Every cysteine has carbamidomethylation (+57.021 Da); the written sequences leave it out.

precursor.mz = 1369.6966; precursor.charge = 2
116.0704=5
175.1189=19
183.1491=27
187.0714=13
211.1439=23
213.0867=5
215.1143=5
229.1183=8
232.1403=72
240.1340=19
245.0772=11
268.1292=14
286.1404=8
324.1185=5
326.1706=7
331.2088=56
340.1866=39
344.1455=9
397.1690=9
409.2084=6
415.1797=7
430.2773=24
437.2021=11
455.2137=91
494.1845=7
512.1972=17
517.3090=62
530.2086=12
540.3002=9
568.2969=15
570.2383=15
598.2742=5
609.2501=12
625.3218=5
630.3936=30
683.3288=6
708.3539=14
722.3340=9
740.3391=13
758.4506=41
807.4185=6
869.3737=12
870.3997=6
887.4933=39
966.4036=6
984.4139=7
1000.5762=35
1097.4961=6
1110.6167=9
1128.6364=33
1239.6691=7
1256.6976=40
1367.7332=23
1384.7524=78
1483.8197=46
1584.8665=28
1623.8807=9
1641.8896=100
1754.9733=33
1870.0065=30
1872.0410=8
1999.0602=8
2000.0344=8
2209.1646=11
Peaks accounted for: 175.1189: y1 +R, 232.1403: y2 +G, 331.2088: y3 +V, 430.2773: y4 +V, 517.3090: y5 +S, 630.3936: y6 +L, 758.4506: y7 +Q, 887.4933: y8 +E, 1000.5762: y9 +L, 1128.6364: y10 +Q, 1256.6976: y11 +Q, 1384.7524: y12 +Q, 1483.8197: y13 +V, 1584.8665: y14 +T, 1641.8896: y15 +G, 1754.9733: y16 +L, 1870.0065: y17 +D, 1999.0602: y18 +E, 2209.1646: y20 +PL, 187.0714: b2 +EG, 286.1404: b3 +V, 415.1797: b4 +E, 530.2086: b5 +D, 740.3391: b7 +PL, 984.4139: b9 +ED, 1097.4961: b10 +L, 215.1143: y2-NH3, 1110.6167: y10-H2O, 1239.6691: y11-NH3, 1367.7332: y12-NH3, 1623.8807: y15-H2O, 268.1292: b3-H2O, 397.1690: b4-H2O, 512.1972: b5-H2O, 609.2501: b6-H2O, 722.3340: b7-H2O, 966.4036: b9-H2O, 183.1491: internal PL-CO, 211.1439: internal PL, 213.0867: internal DP, 229.1183: internal VE, 245.0772: internal ED, 326.1706: internal DPL, 340.1866: internal PLE, 344.1455: internal VED, 455.2137: internal EDPL, 568.2969: internal PLEDL, 625.3218: internal PLEDLG
ID: EGVEDPLEDLGTVQQQLEQLSVVGR
Estimated probability: 0.99
Monoisotopic mass: 2737.3770 Da
Precursor error: +0.6 ppm
Explained intensity: 90%
Bonds covered: 22 of 24
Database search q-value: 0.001
Measured neutral mass: 2737.379 Da

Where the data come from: Species in the dataset: Spodoptera frugiperda and Trichoplusia ni. Sample conditions: strain: Sf21; material: cells; extract: tryptic peptides, high pH reversed-phase prefractionated; method: MaxQuant Andromeda peak list, HCD FTMS. The protein sample was treated with trypsin for digestion. Where isotope peaks gave a fragment's charge, it was converted to its singly charged m/z.